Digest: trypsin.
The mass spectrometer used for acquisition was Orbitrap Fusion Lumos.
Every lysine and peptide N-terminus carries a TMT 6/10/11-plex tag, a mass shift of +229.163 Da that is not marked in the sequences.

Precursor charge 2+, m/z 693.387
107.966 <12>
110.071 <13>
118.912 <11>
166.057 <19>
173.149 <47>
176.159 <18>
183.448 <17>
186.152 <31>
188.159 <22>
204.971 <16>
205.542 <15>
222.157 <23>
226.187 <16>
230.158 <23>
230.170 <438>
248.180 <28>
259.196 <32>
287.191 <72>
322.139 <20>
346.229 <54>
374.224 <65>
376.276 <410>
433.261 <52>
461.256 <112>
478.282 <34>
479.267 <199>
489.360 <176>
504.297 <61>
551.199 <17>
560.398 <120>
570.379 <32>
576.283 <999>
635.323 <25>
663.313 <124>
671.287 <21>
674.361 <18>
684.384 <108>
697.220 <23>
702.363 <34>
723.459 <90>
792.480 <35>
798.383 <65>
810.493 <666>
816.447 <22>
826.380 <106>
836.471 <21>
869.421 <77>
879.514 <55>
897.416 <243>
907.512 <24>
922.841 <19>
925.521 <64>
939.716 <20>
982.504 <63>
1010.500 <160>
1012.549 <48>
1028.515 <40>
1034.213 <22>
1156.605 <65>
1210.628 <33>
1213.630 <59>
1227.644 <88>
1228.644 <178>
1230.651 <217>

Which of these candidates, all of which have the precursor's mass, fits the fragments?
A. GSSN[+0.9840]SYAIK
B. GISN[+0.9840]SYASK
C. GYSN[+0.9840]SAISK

A

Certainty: 99%
Fragment annotation:
230.170	whole tag
259.196	a1
287.191	b1
322.139	int SYA
346.229	a2
374.224	b2
376.276	y1
433.261	a3
461.256	b3
489.360	y2
560.398	y3
576.283	b4
635.323	a5
663.313	b5
684.384	precursor-H2O++
723.459	y4
792.480	y5-H2O
798.383	a6
810.493	y5
826.380	b6
869.421	a7
897.416	b7
907.512	y6-H2O
925.521	y6
982.504	a8
1010.500	b8
1012.549	y7